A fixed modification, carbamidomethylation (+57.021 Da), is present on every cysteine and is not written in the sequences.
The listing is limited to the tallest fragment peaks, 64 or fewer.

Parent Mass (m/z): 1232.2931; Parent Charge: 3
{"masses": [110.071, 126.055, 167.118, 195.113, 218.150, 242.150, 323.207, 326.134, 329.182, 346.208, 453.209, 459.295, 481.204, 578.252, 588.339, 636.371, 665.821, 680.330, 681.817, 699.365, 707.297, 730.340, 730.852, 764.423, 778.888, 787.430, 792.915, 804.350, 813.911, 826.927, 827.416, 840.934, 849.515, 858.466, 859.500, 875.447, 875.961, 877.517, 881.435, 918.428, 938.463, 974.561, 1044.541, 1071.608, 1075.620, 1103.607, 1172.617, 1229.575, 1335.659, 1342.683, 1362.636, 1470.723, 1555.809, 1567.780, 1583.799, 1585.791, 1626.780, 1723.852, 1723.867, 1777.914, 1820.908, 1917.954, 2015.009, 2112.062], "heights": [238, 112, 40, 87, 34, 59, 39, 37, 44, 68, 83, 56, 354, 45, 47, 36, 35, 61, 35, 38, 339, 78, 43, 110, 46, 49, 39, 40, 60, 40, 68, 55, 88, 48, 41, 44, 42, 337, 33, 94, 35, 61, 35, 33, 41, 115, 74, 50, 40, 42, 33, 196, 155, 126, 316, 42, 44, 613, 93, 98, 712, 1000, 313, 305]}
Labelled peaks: [(218.150, "y2 +AK"), (346.208, "y3 +Q"), (459.295, "y4 +L"), (588.339, "y5 +E"), (787.430, "y7 +AQ"), (858.466, "y8 +A"), (1044.541, "y9 +W"), (1172.617, "y11 +GA"), (1335.659, "y12 +Y"), (1626.780, "y15 +PGH"), (813.911, "y15(2+)"), (1723.852, "y16 +P"), (1820.908, "y17 +P"), (1917.954, "y18 +P"), (2015.009, "y19 +P"), (2112.062, "y20 +P"), (481.204, "b4"), (578.252, "b5 +P"), (707.297, "b6 +E"), (804.350, "b7 +P"), (1229.575, "b11"), (1470.723, "b13 +LQ"), (1583.799, "b14 +L"), (840.934, "b15(2+) +P"), (1777.914, "b16 +P"), (329.182, "y3-NH3"), (699.365, "y6-NH3"), (326.134, "b3-H2O"), (453.209, "a4"), (1555.809, "a14"), (167.118, "int(PP-CO)"), (195.113, "int(PP)"), (242.150, "int(LQ)"), (323.207, "int(PPK)"), (636.371, "int(PPKAEL)"), (110.071, "immonium H")]
Best candidate: [Acetyl]-ATEHPEPPKAELQLPPPPPPGHYGAWAAQELQAK
Confidence: 99%
Modifications: acetylation on the N-terminus; Theoretical neutral mass: 3693.8580 Da; Error: -0.1 ppm; Backbone bonds with an ion: 21 of 33; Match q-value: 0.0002; Residues the ladder does not order: A1-H4, P8-E11, L12-Q13, P20-H22, G24-A25, A28-Q29, A33-K34

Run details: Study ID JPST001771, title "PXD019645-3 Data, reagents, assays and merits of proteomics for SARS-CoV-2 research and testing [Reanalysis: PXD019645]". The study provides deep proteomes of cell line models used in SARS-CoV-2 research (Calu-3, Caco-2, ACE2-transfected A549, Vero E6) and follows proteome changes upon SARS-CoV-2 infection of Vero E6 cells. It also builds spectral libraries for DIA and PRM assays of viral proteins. Recorded for this sample: material: cells. Proteins were digested with trypsin. The instrument used was Orbitrap Fusion Lumos.